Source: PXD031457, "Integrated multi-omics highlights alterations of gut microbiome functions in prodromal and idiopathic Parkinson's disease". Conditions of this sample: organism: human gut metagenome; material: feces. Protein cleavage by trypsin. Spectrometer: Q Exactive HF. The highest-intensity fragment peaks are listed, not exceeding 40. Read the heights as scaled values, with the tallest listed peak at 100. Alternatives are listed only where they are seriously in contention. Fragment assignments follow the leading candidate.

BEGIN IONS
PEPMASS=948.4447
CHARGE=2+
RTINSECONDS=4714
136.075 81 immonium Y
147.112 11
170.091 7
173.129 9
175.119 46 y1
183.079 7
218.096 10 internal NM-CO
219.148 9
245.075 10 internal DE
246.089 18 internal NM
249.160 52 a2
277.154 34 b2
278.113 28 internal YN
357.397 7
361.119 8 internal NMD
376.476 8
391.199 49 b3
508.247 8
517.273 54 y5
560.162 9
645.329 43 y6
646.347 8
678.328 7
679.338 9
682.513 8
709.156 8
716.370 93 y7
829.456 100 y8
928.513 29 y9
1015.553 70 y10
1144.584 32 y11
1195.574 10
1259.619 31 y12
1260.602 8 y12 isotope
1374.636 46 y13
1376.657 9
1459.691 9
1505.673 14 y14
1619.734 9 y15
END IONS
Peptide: LYNMDDESVLAQGGVER - 0.99
Modified residues: none | Formula: C79H126N22O30S | Calculated mass: 1894.8731 Da | Mass error: +0.9 ppm | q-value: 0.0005 | Order not fixed by the main ion series: L1-Y2, G13-E16